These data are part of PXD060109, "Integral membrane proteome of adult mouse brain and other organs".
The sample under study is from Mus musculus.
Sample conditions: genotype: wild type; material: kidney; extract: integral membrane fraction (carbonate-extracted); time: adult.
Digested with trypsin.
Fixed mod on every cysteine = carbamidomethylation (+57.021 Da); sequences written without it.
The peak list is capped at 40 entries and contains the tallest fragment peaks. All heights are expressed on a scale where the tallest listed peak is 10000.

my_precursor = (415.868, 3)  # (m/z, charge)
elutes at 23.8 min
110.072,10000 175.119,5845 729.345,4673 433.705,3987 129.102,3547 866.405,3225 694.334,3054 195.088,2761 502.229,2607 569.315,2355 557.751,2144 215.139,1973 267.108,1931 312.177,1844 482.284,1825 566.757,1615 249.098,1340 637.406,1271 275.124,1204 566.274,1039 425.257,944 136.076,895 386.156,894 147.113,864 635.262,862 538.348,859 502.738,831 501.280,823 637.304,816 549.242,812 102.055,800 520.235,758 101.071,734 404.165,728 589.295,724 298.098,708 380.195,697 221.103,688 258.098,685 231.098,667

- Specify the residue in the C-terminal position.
  The residue is arginine (R).

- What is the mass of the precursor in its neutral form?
  Evaluating 3 × (m/z − 1.00728) gives 1244.582 Da.

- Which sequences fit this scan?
  1) IEHHCSGLHR (0.99)

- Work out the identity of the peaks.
  102.055 immonium E; 110.072 immonium H; 175.119 y1; 215.139 a2; 249.098 int EH-H2O; 267.108 int EH; 275.124 int HH; 298.098 int HC; 312.177 y2; 380.195 b3; 386.156 int EHH-H2O; 404.165 int EHH; 433.705 y7 2+; 482.284 y4; 557.751 y9-H2O 2+; 566.757 y9 2+; 569.315 y5; 729.345 y6; 866.405 y7

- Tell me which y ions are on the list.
  y1, y2, y4, y5, y6, y7 and y9.

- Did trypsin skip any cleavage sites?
  None present.